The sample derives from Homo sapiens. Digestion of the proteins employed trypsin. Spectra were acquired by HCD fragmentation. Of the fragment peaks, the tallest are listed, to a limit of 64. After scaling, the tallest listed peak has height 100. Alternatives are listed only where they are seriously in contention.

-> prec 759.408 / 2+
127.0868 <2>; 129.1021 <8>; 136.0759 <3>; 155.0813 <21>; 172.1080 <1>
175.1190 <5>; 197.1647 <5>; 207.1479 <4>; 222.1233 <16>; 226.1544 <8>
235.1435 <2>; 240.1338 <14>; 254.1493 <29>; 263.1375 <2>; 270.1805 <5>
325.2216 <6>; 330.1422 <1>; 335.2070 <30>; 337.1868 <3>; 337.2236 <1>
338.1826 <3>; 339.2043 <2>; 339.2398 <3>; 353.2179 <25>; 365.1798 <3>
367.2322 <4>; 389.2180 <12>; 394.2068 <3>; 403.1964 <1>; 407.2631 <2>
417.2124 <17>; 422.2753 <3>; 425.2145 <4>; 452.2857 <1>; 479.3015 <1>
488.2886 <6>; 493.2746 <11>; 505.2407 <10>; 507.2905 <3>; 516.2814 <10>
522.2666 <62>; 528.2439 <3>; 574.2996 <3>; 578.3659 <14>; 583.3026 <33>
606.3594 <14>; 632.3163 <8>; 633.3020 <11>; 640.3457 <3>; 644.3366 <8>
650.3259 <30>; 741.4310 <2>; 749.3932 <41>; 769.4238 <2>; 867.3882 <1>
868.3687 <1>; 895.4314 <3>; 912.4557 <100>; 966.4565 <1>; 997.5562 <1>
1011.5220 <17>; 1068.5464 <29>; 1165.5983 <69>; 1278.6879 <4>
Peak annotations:
- 175.1190: y1
- 338.1826: y2
- 425.2145: y3
- 522.2666: y4
- 650.3259: y5
- 749.3932: y6
- 912.4557: y7
- 1011.5220: y8
- 1068.5464: y9
- 1165.5983: y10
- 583.3026: y10²⁺
- 1278.6879: y11
- 240.1338: b2
- 353.2179: b3
- 507.2905: b5
- 606.3594: b6
- 769.4238: b7
- 505.2407: y4-NH3
- 632.3163: y5-H2O
- 633.3020: y5-NH3
- 895.4314: y7-NH3
- 574.2996: y10-H2O²⁺
- 222.1233: b2-H2O
- 335.2070: b3-H2O
- 325.2216: a3
- 578.3659: a6
- 741.4310: a7
- 127.0868: int PG-CO
- 155.0813: int PG
- 235.1435: int VY-CO
- 254.1493: int PGV
- 263.1375: int VY
- 339.2398: int KLP
- 367.2322: int LPGV
- 417.2124: int PGVY
- 516.2814: int PGVYV
- 644.3366: int PGVYVQ
- 136.0759: imm(Y)
Interpretation: [Gln->pyro-Glu]-QKLPGVYVQPSYR
Conf.: very strong
Formula: C71H108N18O19
Calculated monoisotopic mass: 1516.8038 Da
Bond coverage: 11 of 12
Precursor neutral mass: 1516.801 Da